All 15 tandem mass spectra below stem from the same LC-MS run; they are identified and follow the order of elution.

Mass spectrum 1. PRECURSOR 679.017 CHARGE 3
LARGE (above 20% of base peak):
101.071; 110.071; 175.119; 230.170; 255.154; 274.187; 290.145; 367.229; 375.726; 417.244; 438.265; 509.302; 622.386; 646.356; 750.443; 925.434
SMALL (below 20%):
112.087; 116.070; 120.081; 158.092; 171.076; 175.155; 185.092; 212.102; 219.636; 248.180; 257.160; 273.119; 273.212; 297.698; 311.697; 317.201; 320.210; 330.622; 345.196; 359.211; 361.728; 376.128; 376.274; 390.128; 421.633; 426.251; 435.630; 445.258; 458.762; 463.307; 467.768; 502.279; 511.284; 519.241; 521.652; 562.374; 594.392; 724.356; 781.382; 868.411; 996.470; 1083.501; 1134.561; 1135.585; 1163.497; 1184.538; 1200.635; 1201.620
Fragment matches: 175.119 is y_1+ | 274.187 is y_2+ | 724.356 is y_6+ | 781.382 is y_7+ | 868.411 is y_8+ | 925.434 is y_9+ | 996.470 is y_10+ | 1083.501 is y_11+ | 367.229 is b_1+ | 438.265 is b_2+ | 219.636 is b_2++ | 509.302 is b_3+ | 255.154 is b_3++ | 622.386 is b_4+ | 311.697 is b_4++ | 750.443 is b_5+ | 375.726 is b_5++ | 426.251 is b_6++ | 158.092 is y_1-NH3+ | 257.160 is y_2-NH3+ | 417.244 is b_6-H2O++ | 467.768 is b_7-H2O++ | 511.284 is b_8-H2O++ | 594.392 is a_4+ | 273.119 is internal AGSG | 101.071 is Q immonium | 110.071 is H immonium | 112.087 is R-NH3 immonium | 120.081 is F immonium | 230.170 is whole tag
Rank 1: [TMT6plex]-HAALQTTSAGSGSFTDVR
Probability correct: 0.99
Elemental formula: C83[13C]4H140N25[15N]O30
Bonds covered: 14 of 17

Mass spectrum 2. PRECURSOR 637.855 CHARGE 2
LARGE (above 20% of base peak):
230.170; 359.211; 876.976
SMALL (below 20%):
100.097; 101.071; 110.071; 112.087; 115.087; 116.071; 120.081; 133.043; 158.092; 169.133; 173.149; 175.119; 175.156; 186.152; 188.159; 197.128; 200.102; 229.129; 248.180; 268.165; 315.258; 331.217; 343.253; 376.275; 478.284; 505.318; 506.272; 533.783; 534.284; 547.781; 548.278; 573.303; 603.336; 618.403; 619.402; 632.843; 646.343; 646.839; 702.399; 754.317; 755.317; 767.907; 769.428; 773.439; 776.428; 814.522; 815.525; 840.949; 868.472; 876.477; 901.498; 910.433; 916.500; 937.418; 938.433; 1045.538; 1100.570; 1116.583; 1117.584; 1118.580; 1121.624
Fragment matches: 175.119 is y_1+ | 573.303 is y_5+ | 769.428 is y_7+ | 916.500 is y_8+ | 359.211 is b_1+ | 506.272 is b_2+ | 603.336 is b_3+ | 702.399 is b_4+ | 773.439 is b_5+ | 901.498 is b_6+ | 158.092 is y_1-NH3+ | 229.129 is y_2-NH3+ | 331.217 is a_1+ | 478.284 is a_2+ | 268.165 is internal PVA | 101.071 is Q immonium | 112.087 is R-NH3 immonium | 120.081 is F immonium | 230.170 is whole tag
Rank 1: [TMT6plex]-EFPVAQQAR
Probability correct: 0.99
Elemental formula: C54[13C]4H92N15[15N]O16
Bonds covered: 7 of 8

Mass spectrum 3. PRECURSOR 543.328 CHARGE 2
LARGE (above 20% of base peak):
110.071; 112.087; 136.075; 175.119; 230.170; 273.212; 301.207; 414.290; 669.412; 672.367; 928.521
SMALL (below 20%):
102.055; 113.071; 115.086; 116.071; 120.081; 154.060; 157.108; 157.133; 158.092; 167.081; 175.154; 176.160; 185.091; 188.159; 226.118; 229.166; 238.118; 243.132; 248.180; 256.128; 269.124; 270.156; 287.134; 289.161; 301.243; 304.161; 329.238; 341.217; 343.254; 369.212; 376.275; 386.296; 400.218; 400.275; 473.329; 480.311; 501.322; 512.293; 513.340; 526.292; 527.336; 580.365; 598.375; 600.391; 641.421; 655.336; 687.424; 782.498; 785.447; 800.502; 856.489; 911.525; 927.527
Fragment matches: 175.119 is y_1+ | 304.161 is y_2+ | 672.367 is y_6+ | 785.447 is y_7+ | 301.207 is b_1+ | 414.290 is b_2+ | 598.375 is b_4+ | 669.412 is b_5+ | 782.498 is b_6+ | 157.108 is y_1-H2O+ | 158.092 is y_1-NH3+ | 287.134 is y_2-NH3+ | 400.218 is y_3-NH3+ | 655.336 is y_6-NH3+ | 580.365 is b_4-H2O+ | 273.212 is a_1+ | 386.296 is a_2+ | 641.421 is a_5+ | 238.118 is internal PSA-H2O | 256.128 is internal PSA | 369.212 is internal LPSA | 102.055 is E immonium | 112.087 is R-NH3 immonium | 230.170 is whole tag
Rank 1: [TMT6plex]-ALPSAIER
Probability correct: 0.99
Elemental formula: C45[13C]4H85N12[15N]O14
Bonds covered: 6 of 7

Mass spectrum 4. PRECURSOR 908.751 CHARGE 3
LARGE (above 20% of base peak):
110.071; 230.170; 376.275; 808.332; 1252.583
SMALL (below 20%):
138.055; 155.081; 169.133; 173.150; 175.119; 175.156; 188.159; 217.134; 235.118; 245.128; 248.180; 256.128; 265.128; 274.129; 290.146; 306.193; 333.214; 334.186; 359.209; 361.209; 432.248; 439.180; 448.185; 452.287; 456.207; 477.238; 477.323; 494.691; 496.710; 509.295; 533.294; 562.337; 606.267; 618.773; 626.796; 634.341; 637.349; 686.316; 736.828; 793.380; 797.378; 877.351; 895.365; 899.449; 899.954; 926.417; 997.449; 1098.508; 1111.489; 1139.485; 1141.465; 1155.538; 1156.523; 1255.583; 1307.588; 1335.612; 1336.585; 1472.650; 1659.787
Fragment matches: 376.275 is y_1+ | 477.323 is y_2+ | 637.349 is y_3+ | 797.378 is y_4+ | 926.417 is y_5+ | 997.449 is y_6+ | 1098.508 is y_7+ | 1155.538 is y_8+ | 1252.583 is y_9+ | 626.796 is y_9++ | 793.380 is y_12++ | 477.238 is b_2+ | 606.267 is b_3+ | 808.332 is b_5+ | 895.365 is b_6+ | 1139.485 is b_8+ | 1335.612 is b_10+ | 1472.650 is b_11+ | 736.828 is b_11++ | 686.316 is y_10-H2O++ | 877.351 is b_6-H2O+ | 1111.489 is a_8+ | 155.081 is internal PG | 217.134 is internal PF-CO | 235.118 is internal HP | 245.128 is internal PF | 256.128 is internal PGT | 334.186 is internal PVH | 456.207 is internal PGTAE | 110.071 is H immonium | 230.170 is whole tag
Rank 1: [TMT6plex]-SC[Carbamidomethyl]ESDSPFPVHPGTAEC[Carbamidomethyl]C[Carbamidomethyl]TK[TMT6plex]
Probability correct: 0.99
Elemental formula: C108[13C]8H180N28[15N]2O39S3
Bonds covered: 15 of 19

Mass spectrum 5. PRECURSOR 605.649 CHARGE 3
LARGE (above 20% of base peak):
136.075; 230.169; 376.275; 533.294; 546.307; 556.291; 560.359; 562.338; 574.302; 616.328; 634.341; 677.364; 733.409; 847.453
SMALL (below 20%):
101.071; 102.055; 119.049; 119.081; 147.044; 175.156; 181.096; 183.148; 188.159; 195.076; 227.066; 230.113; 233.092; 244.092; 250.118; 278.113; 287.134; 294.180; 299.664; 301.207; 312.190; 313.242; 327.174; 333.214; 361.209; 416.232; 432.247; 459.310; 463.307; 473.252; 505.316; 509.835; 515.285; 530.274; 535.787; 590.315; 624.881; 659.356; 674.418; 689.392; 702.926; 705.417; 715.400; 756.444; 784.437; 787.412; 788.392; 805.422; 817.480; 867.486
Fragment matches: 376.275 is y_1+ | 505.316 is y_2+ | 562.338 is y_3+ | 677.364 is y_4+ | 805.422 is y_5+ | 361.209 is b_1+ | 432.247 is b_2+ | 533.294 is b_3+ | 634.341 is b_4+ | 733.409 is b_5+ | 847.453 is b_6+ | 659.356 is y_4-H2O+ | 787.412 is y_5-H2O+ | 788.392 is y_5-NH3+ | 515.285 is b_3-H2O+ | 616.328 is b_4-H2O+ | 715.400 is b_5-H2O+ | 333.214 is a_1+ | 705.417 is a_5+ | 244.092 is internal QD | 250.118 is internal NY-CO | 278.113 is internal NY | 101.071 is Q immonium | 102.055 is E immonium | 136.075 is Y immonium | 230.169 is whole tag
Rank 1: [TMT6plex]-MATTVNYQDGEK[TMT6plex]
Probability correct: 0.99
Elemental formula: C72[13C]8H129N17[15N]2O26S
Bonds covered: 11 of 11

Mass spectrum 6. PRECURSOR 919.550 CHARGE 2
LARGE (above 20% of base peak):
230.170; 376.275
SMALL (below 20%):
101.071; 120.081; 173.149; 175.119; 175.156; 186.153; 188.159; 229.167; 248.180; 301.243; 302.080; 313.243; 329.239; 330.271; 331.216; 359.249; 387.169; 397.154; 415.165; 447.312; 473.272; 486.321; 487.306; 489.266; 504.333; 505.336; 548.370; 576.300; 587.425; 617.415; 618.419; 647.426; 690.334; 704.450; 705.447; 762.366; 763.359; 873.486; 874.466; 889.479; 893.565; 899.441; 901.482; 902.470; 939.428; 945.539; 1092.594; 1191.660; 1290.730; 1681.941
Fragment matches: 376.275 is y_1+ | 447.312 is y_2+ | 647.426 is y_4+ | 893.565 is y_6+ | 587.425 is b_1+ | 945.539 is b_4+ | 1092.594 is b_5+ | 1191.660 is b_6+ | 1290.730 is b_7+ | 359.249 is y_1-NH3+ | 120.081 is F immonium | 230.170 is whole tag
Rank 1: [TMT6plex]-K[TMT6plex]NEDFVVTAK[TMT6plex]
Probability correct: 0.99
Elemental formula: C75[13C]12H143N16[15N]3O23
Bonds covered: 7 of 9

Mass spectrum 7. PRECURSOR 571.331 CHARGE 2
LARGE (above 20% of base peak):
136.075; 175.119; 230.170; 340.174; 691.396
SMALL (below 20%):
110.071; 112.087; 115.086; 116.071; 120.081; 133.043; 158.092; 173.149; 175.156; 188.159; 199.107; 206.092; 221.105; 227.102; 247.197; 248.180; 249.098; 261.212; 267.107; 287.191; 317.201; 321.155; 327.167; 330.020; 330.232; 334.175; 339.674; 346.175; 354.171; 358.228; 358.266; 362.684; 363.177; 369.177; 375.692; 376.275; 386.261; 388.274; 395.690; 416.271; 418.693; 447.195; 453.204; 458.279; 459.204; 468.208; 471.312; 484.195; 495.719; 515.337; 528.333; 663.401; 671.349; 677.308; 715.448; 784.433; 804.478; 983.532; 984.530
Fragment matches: 175.119 is y_1+ | 671.349 is y_5+ | 784.433 is y_6+ | 358.228 is b_1+ | 471.312 is b_2+ | 528.333 is b_3+ | 691.396 is b_4+ | 804.478 is b_5+ | 158.092 is y_1-NH3+ | 321.155 is y_2-NH3+ | 330.232 is a_1+ | 663.401 is a_4+ | 334.175 is internal IGY | 112.087 is R-NH3 immonium | 136.075 is Y immonium | 230.170 is whole tag
Rank 1: [TMT6plex]-QIGYIYR
Probability correct: 0.98
Elemental formula: C51[13C]4H85N12[15N]O13
Bonds covered: 6 of 6

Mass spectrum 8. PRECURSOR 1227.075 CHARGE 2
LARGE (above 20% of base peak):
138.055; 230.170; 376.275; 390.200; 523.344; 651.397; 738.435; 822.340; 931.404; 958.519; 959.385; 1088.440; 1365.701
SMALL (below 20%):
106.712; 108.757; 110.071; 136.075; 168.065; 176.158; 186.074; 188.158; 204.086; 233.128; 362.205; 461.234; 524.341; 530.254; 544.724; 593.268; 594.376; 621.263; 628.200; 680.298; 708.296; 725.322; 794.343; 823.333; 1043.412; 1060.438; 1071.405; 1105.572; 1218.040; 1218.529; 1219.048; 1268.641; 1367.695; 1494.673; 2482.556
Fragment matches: 376.275 is y_1+ | 523.344 is y_2+ | 594.376 is y_3+ | 651.397 is y_4+ | 738.435 is y_5+ | 958.519 is y_7+ | 1105.572 is y_8+ | 1268.641 is y_9+ | 1365.701 is y_10+ | 390.200 is b_1+ | 461.234 is b_2+ | 621.263 is b_3+ | 708.296 is b_4+ | 822.340 is b_5+ | 959.385 is b_6+ | 1088.440 is b_7+ | 1071.405 is b_7-NH3+ | 362.205 is a_1+ | 593.268 is a_3+ | 680.298 is a_4+ | 794.343 is a_5+ | 931.404 is a_6+ | 1060.438 is a_7+ | 1218.040 is precursor-H2O++ | 110.071 is H immonium | 136.075 is Y immonium | 230.170 is whole tag
Rank 1: [TMT6plex]-C[Carbamidomethyl]AC[Carbamidomethyl]SNHEPYFGYSGAFK[TMT6plex]
Probability correct: 0.99
Elemental formula: C104[13C]8H159N25[15N]2O31S2
Bonds covered: 15 of 16

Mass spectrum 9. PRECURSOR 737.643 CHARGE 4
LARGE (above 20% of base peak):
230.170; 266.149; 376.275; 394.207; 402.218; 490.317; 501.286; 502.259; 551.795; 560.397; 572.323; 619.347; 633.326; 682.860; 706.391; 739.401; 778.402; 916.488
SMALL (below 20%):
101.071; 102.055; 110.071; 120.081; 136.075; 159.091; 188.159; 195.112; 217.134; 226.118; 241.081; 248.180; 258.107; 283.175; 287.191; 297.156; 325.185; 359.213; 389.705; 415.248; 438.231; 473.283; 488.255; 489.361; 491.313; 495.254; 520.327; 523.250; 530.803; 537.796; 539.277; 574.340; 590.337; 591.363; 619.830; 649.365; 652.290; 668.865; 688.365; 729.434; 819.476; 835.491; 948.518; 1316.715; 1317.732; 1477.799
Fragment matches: 376.275 is y_1+ | 490.317 is y_2+ | 706.391 is y_4+ | 819.476 is y_5+ | 948.518 is y_6+ | 287.191 is b_1+ | 415.248 is b_2+ | 649.365 is b_4+ | 325.185 is b_4++ | 778.402 is b_5+ | 389.705 is b_5++ | 438.231 is b_6++ | 502.259 is b_7++ | 551.795 is b_8++ | 633.326 is b_9++ | 682.860 is b_10++ | 1477.799 is b_11+ | 739.401 is b_11++ | 195.112 is internal PP | 226.118 is internal QP | 258.107 is internal QE | 266.149 is internal PPA | 297.156 is internal PAQ | 394.207 is internal PPAQ | 523.250 is internal PPAQE | 652.290 is internal PPAQEE | 101.071 is Q immonium | 102.055 is E immonium | 110.071 is H immonium | 136.075 is Y immonium | 230.170 is whole tag
Rank 1: [TMT6plex]-GQPHEPQVYVLPPAQEELSENK[TMT6plex]
Probability correct: 0.99
Elemental formula: C126[13C]8H209N31[15N]2O41
Bonds covered: 15 of 21

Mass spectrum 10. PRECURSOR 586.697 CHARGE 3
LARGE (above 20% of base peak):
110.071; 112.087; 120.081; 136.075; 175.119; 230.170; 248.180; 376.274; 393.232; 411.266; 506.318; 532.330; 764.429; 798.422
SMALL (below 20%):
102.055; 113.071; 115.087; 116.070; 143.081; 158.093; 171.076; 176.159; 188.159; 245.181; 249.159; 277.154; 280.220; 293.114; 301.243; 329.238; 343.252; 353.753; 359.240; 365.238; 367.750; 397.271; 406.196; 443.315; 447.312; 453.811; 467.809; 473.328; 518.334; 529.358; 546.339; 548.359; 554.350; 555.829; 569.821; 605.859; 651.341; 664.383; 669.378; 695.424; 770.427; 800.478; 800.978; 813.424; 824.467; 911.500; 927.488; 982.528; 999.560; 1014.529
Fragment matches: 376.274 is y_1+ | 447.312 is y_2+ | 548.359 is y_3+ | 695.424 is y_4+ | 824.467 is y_5+ | 367.750 is b_2++ | 411.266 is b_3++ | 467.809 is b_4++ | 532.330 is b_5++ | 605.859 is b_6++ | 359.240 is b_2-NH3++ | 102.055 is E immonium | 120.081 is F immonium | 230.170 is whole tag
Rank 1: [TMT6plex]-K[TMT6plex]FSIEFTAK[TMT6plex]
Probability correct: 0.99
Elemental formula: C75[13C]12H139N14[15N]3O20
Bonds covered: 7 of 8

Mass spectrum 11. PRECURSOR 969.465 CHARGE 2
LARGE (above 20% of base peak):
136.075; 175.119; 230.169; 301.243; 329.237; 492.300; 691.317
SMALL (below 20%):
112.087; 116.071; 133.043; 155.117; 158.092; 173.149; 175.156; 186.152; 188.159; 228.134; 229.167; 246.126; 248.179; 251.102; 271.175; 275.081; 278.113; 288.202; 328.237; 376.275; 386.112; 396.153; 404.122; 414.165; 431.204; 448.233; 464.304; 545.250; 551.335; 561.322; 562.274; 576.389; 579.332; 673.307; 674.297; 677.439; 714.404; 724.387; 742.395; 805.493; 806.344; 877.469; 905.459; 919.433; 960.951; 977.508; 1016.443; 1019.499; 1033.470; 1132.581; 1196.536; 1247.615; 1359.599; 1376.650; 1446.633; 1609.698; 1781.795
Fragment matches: 175.119 is y_1+ | 288.202 is y_2+ | 448.233 is y_3+ | 562.274 is y_4+ | 691.317 is y_5+ | 806.344 is y_6+ | 919.433 is y_7+ | 1033.470 is y_8+ | 1196.536 is y_9+ | 1359.599 is y_10+ | 1446.633 is y_11+ | 1609.698 is y_12+ | 329.237 is b_1+ | 492.300 is b_2+ | 579.332 is b_3+ | 742.395 is b_4+ | 905.459 is b_5+ | 1019.499 is b_6+ | 1132.581 is b_7+ | 1247.615 is b_8+ | 1376.650 is b_9+ | 158.092 is y_1-NH3+ | 271.175 is y_2-NH3+ | 431.204 is y_3-NH3+ | 545.250 is y_4-NH3+ | 673.307 is y_5-H2O+ | 674.297 is y_5-NH3+ | 1016.443 is y_8-NH3+ | 561.322 is b_3-H2O+ | 724.387 is b_4-H2O+ | 301.243 is a_1+ | 464.304 is a_2+ | 551.335 is a_3+ | 714.404 is a_4+ | 877.469 is a_5+ | 960.951 is precursor-NH3++ | 228.134 is internal NL | 251.102 is internal YS | 275.081 is internal NC[Carbamidomethyl] | 278.113 is internal YN | 386.112 is internal ENC[Carbamidomethyl]-H2O | 396.153 is internal YSY-H2O | 404.122 is internal ENC[Carbamidomethyl] | 414.165 is internal YSY | 112.087 is R-NH3 immonium | 133.043 is C(cam) immonium | 136.075 is Y immonium | 230.169 is whole tag
Rank 1: [TMT6plex]-VYSYYNLDENC[Carbamidomethyl]IR
Probability correct: 0.99
Elemental formula: C83[13C]4H129N20[15N]O27S
Bonds covered: 12 of 12

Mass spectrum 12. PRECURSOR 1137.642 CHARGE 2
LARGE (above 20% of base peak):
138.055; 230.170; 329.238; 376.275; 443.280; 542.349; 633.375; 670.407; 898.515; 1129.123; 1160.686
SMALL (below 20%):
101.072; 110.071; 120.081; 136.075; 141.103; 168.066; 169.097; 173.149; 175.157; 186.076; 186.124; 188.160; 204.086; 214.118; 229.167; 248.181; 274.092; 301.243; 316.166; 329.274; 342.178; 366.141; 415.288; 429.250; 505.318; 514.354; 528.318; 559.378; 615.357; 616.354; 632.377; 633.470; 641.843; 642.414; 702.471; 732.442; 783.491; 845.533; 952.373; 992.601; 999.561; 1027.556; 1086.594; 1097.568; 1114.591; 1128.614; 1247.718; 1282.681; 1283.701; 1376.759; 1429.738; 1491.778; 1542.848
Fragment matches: 376.275 is y_1+ | 505.318 is y_2+ | 633.375 is y_3+ | 732.442 is y_4+ | 845.533 is y_5+ | 992.601 is y_6+ | 1160.686 is y_8+ | 1247.718 is y_9+ | 1376.759 is y_10+ | 1491.778 is y_11+ | 329.238 is b_1+ | 443.280 is b_2+ | 542.349 is b_3+ | 670.407 is b_4+ | 783.491 is b_5+ | 898.515 is b_6+ | 1027.556 is b_7+ | 1114.591 is b_8+ | 1282.681 is b_10+ | 1429.738 is b_11+ | 616.354 is y_3-NH3+ | 1097.568 is b_8-NH3+ | 301.243 is a_1+ | 415.288 is a_2+ | 514.354 is a_3+ | 642.414 is a_4+ | 999.561 is a_7+ | 1086.594 is a_8+ | 1129.123 is precursor-NH3++ | 141.103 is internal PA-CO | 169.097 is internal PA | 186.124 is internal NV-CO | 214.118 is internal NV | 316.166 is internal PAF | 342.178 is internal NVQ | 429.250 is internal PAFL | 528.318 is internal PAFLV | 101.072 is Q immonium | 120.081 is F immonium | 230.170 is whole tag
Rank 1: [TMT6plex]-VNVQLDESPAFLVQEK[TMT6plex]
Probability correct: 0.99
Elemental formula: C97[13C]8H170N22[15N]2O31
Bonds covered: 14 of 15

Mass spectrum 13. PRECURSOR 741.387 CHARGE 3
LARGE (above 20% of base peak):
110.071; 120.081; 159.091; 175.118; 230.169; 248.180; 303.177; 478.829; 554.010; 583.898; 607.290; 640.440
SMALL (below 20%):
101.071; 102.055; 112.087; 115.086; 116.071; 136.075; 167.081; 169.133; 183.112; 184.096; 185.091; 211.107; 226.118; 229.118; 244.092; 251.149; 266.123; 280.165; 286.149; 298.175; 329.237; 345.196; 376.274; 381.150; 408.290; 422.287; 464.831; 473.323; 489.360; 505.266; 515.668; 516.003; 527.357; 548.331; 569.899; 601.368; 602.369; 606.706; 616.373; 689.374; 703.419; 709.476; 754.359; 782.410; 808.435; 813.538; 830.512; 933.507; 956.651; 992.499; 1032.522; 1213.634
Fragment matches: 175.118 is y_1+ | 303.177 is y_2+ | 1213.634 is y_10+ | 808.435 is y_13++ | 345.196 is b_1+ | 607.290 is b_3+ | 754.359 is b_4+ | 505.266 is b_6++ | 689.374 is b_10++ | 782.410 is b_11++ | 286.149 is y_2-NH3+ | 992.499 is b_6-NH3+ | 101.071 is Q immonium | 102.055 is E immonium | 112.087 is R-NH3 immonium | 120.081 is F immonium | 159.091 is W immonium | 230.169 is whole tag
Rank 1: [TMT6plex]-DFDFVRPVATWLNEQR
Probability correct: 0.99
Elemental formula: C99[13C]4H153N26[15N]O28
Bonds covered: 8 of 15

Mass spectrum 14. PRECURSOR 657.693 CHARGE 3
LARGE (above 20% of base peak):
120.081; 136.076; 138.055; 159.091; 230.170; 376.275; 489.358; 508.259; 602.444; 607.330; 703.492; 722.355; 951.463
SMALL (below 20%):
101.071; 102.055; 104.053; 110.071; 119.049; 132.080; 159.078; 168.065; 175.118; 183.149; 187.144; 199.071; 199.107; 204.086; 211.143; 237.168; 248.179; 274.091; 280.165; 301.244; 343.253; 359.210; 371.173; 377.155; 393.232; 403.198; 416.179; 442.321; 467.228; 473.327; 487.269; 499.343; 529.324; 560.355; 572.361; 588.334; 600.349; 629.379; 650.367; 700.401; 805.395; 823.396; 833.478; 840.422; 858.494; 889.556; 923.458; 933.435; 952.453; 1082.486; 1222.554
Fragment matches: 376.275 is y_1+ | 489.358 is y_2+ | 602.444 is y_3+ | 703.492 is y_4+ | 889.556 is y_5+ | 393.232 is b_1+ | 508.259 is b_2+ | 607.330 is b_3+ | 722.355 is b_4+ | 823.396 is b_5+ | 951.463 is b_6+ | 1082.486 is b_7+ | 805.395 is b_5-H2O+ | 933.435 is b_6-H2O+ | 101.071 is Q immonium | 104.053 is M immonium | 136.076 is Y immonium | 159.091 is W immonium | 230.170 is whole tag
Rank 1: [TMT6plex]-YDVDTQMWTILK[TMT6plex]
Probability correct: 0.99
Elemental formula: C85[13C]8H145N17[15N]2O25S
Bonds covered: 11 of 11

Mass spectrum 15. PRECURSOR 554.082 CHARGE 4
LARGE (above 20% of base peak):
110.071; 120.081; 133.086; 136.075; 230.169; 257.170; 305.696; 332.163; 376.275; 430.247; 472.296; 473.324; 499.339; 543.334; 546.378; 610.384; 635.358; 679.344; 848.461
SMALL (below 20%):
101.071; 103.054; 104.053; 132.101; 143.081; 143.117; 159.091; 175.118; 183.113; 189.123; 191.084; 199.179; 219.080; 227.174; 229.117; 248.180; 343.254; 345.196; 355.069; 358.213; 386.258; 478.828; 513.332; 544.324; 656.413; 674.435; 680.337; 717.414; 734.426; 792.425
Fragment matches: 376.275 is y_1+ | 513.332 is y_2+ | 257.170 is y_2++ | 610.384 is y_3+ | 305.696 is y_3++ | 343.254 is b_1+ | 472.296 is b_2+ | 635.358 is b_3+ | 734.426 is b_4+ | 848.461 is b_6+ | 191.084 is internal SM-CO | 199.179 is internal LI-CO | 219.080 is internal SM | 227.174 is internal LI | 332.163 is internal ISM | 358.213 is internal MLI | 104.053 is M immonium | 110.071 is H immonium | 136.075 is Y immonium | 230.169 is whole tag
Rank 1: [TMT6plex]-LEYVGGISMLIVVPHK[TMT6plex]
Probability correct: 0.99
Elemental formula: C98[13C]8H175N21[15N]2O25S
Bonds covered: 8 of 15

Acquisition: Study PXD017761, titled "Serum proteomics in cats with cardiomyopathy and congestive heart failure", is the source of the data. Material from Felis catus was analysed. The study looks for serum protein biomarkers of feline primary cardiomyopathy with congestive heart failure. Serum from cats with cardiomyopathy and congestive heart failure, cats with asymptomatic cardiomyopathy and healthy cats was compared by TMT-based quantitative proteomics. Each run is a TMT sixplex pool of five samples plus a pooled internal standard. The sample: material: serum. The protease here was trypsin. What were the spectra measured on? Q Exactive.